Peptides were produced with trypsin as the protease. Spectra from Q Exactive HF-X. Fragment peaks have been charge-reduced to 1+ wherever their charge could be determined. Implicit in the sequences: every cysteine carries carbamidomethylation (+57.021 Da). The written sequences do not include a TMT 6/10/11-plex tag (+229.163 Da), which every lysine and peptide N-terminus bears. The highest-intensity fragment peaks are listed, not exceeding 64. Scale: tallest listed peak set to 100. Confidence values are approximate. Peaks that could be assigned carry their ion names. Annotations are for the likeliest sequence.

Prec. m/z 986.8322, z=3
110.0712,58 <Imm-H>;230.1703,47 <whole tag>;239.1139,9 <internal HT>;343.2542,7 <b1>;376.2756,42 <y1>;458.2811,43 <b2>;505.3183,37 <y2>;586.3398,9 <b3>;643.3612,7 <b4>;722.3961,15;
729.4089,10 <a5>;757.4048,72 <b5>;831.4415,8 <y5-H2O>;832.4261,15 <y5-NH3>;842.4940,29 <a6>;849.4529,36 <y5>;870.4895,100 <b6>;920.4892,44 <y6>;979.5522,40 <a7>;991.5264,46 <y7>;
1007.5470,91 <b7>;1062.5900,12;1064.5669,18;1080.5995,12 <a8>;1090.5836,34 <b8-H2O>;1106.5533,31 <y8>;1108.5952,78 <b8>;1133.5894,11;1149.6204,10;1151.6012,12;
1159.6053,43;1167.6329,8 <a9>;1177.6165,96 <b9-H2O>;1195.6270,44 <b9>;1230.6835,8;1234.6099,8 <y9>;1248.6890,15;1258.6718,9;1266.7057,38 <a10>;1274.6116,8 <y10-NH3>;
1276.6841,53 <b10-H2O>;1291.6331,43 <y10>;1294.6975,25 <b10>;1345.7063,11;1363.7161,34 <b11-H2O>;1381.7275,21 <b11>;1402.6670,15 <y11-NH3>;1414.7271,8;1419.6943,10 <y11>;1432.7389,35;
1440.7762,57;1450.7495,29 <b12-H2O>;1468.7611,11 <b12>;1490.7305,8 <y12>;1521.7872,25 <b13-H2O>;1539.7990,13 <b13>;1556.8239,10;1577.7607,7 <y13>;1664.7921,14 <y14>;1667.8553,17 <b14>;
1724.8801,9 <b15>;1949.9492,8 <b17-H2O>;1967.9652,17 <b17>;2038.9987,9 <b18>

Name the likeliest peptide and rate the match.
- LDQGNLHTSVSSAQGQDAAQSEEK [very strong, 99%]

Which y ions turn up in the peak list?
y1, y2, y5, y6, y7, y8, y9, y10, y11, y12, y13 and y14.

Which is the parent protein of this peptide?
Cornulin (CRNN, Q9UBG3), residues 455 to 478.

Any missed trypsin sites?
Missed sites: 0.